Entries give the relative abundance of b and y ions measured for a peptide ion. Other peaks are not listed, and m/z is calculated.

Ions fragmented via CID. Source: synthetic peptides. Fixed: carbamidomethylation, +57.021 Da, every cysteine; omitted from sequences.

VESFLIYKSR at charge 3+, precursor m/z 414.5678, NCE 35
```text
175.12  1 = y1
229.12  11 = b2
262.15  1 = y2
277.16  1 = y4++
316.15  1 = b3
333.70  1 = y5++
390.24  1 = y6++
390.25  1 = y3
463.78  1 = y7++
507.29  100 = y8++
553.31  2 = y4
571.81  28 = y9++
576.30  1 = b5
666.39  1 = y5
689.39  1 = b6
779.48  1 = y6
852.45  1 = b7
926.55  1 = y7
```

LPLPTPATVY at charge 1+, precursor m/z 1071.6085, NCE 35
```text
324.23  1 = b3
382.20  1 = y3
421.28  1 = b4
453.23  1 = y4
522.33  25 = b5
550.29  63 = y5
619.38  1 = b6
651.33  2 = y6
690.42  13 = b7
748.39  98 = y7
791.47  12 = b8
861.47  23 = y8
890.53  100 = b9
958.52  12 = y9
```

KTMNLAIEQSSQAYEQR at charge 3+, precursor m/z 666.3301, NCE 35
```text
230.15  1 = b2
238.12  1 = b4++
298.15  3 = y4++
303.18  36 = y2
330.18  2 = b6++
333.66  3 = y5++
361.19  3 = b3
386.72  6 = b7++
397.69  7 = y6++
432.22  61 = y3
441.21  10 = y7++
451.24  7 = b8++
475.23  5 = b4
484.73  9 = y8++
515.27  16 = b9++
548.75  20 = y9++
558.79  29 = b10++
588.32  19 = b5
595.28  100 = y4
602.31  24 = b11++
613.28  41 = y10++
659.35  24 = b6
666.32  1 = y5
666.33  1 = b12++
669.82  1 = y11++
701.85  85 = b13++
705.34  6 = y12++
761.88  11 = y13++
772.44  44 = b7
783.39  71 = b14++
794.38  33 = y6
818.90  6 = y14++
847.91  46 = b15++
881.41  29 = y7
884.42  15 = y15++
901.48  19 = b8
911.94  44 = b16++
934.94  3 = y16++
968.44  17 = y8
1029.54  17 = b9
1096.50  4 = y9
1116.57  6 = b10
1203.60  3 = b11
1225.54  2 = y10
1331.66  1 = b12
1402.70  1 = b13
1694.81  1 = b15
```

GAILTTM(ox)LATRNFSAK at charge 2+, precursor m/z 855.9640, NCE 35
```text
242.15  4 = b3
305.18  40 = y3
355.23  16 = b4
452.25  30 = y4
456.28  26 = b5
504.29  3 = y9++
557.33  10 = b6
566.29  44 = y5
573.32  15 = b11++
628.33  23 = y11++
630.34  23 = b12++
678.85  42 = y12++
703.88  100 = b13++
704.36  59 = b7
722.39  69 = y6
735.39  81 = y13++
747.39  17 = b14++
782.91  22 = b15++
791.93  50 = y14++
817.45  18 = b8
827.45  76 = y15++
888.49  21 = b9
894.48  97 = y8
989.53  18 = b10
1007.56  59 = y9
1145.63  53 = b11
1154.60  33 = y10
1255.65  53 = y11
1259.68  46 = b12
1356.69  54 = y12
1406.75  79 = b13
1469.78  6 = y13
1493.78  47 = b14
1564.82  56 = b15
1582.86  20 = y14
```

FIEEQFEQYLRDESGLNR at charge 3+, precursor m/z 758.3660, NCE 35
```text
230.14  1 = y4++
261.16  2 = b2
289.16  1 = y2
390.20  2 = b3
395.69  1 = y7++
402.25  1 = y3
459.27  3 = y4
473.74  6 = y8++
519.24  3 = b4
530.28  4 = y9++
546.30  5 = y5
611.81  3 = y10++
647.30  3 = b5
675.84  6 = y11++
740.36  17 = y12++
742.36  6 = b11++
790.37  3 = y7
794.37  1 = b6
799.88  1 = b12++
813.90  18 = y13++
864.40  3 = b13++
877.93  18 = y14++
907.92  3 = b14++
923.41  2 = b7
936.43  1 = b15++
942.45  23 = y15++
946.47  1 = y8
992.97  1 = b16++
1006.97  100 = y16++
1049.99  1 = b17++
1051.47  1 = b8
1059.55  1 = y9
1214.54  1 = b9
1327.62  2 = b10
1350.68  1 = y11
1479.72  1 = y12
1483.72  1 = b11
1754.85  1 = y14
```

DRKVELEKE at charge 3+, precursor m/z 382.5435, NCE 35
```text
148.06  41 = y1
200.62  6 = b3++
203.10  2 = y3++
250.15  13 = b4++
259.64  7 = y4++
272.14  9 = b2
276.16  15 = y2
314.67  11 = b5++
324.17  14 = y5++
373.70  77 = y6++
400.23  15 = b3
405.20  8 = y3
435.74  26 = b7++
437.75  8 = y7++
499.30  100 = b4
499.79  100 = b8++
515.80  15 = y8++
518.28  24 = y4
628.34  5 = b5
647.32  6 = y5
741.43  2 = b6
746.39  2 = y6
870.47  12 = b7
874.49  1 = y7
```

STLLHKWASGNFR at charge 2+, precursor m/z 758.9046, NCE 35
```text
302.17  6 = b3
322.19  1 = y2
326.16  1 = y6++
415.26  5 = b4
419.20  3 = y7++
436.23  4 = y3
469.27  2 = b8++
483.25  5 = y8++
493.25  11 = y4
541.29  4 = b10++
551.78  17 = y9++
552.31  40 = b5
580.28  20 = y5
598.31  2 = b11++
608.32  13 = y10++
651.32  36 = y6
664.86  16 = y11++
680.41  34 = b6
715.39  36 = y12++
837.40  100 = y7
866.49  15 = b7
937.53  10 = b8
965.50  55 = y8
1024.56  5 = b9
1081.58  1 = b10
1102.55  43 = y9
1195.62  2 = b11
1215.64  4 = y10
1328.72  1 = y11
1342.69  4 = b12
```

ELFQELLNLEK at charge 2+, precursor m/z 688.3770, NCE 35
```text
243.13  9 = b2
276.16  25 = y2
308.69  1 = y5++
365.23  1 = y6++
389.24  27 = y3
390.20  8 = b3
493.78  10 = y8++
503.28  100 = y4
518.26  8 = b4
567.31  67 = y9++
616.37  72 = y5
623.86  3 = y10++
647.30  14 = b5
729.45  55 = y6
760.39  16 = b6
858.49  69 = y7
873.47  35 = b7
986.55  36 = y8
987.51  20 = b8
1100.60  12 = b9
1133.62  33 = y9
1229.64  15 = b10
1246.70  1 = y10
```

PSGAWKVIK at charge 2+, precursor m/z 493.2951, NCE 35
```text
147.11  11 = y1
185.09  25 = b2
242.11  14 = b3
244.18  2 = y4++
260.20  17 = y2
313.15  17 = b4
314.17  2 = b6++
337.22  2 = y5++
359.27  16 = y3
363.70  4 = b7++
372.74  3 = y6++
401.25  27 = y7++
420.24  11 = b8++
444.77  68 = y8++
487.36  16 = y4
499.23  9 = b5
627.32  19 = b6
673.44  44 = y5
726.39  29 = b7
744.48  15 = y6
801.50  100 = y7
839.48  91 = b8
888.53  70 = y8
```

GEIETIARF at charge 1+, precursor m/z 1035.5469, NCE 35
```text
300.16  1 = b3
322.19  1 = y2
393.22  3 = y3
429.20  2 = b4
506.31  3 = y4
530.25  3 = b5
607.36  46 = y5
643.33  4 = b6
714.37  2 = b7
736.40  3 = y6
849.48  100 = y7
870.47  33 = b8
978.53  1 = y8
```

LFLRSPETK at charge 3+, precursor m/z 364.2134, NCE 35
```text
147.11  1 = y1
189.11  1 = y3++
237.63  1 = y4++
248.16  6 = y2
261.16  12 = b2
265.68  1 = b4++
281.15  1 = y5++
309.19  1 = b5++
357.72  11 = b6++
359.20  1 = y6++
374.24  1 = b3
377.20  1 = y3
415.74  100 = y7++
422.24  4 = b7++
472.76  1 = b8++
474.26  1 = y4
489.27  32 = y8++
530.34  1 = b4
561.29  1 = y5
617.38  1 = b5
717.39  1 = y6
830.47  1 = y7
843.47  1 = b7
```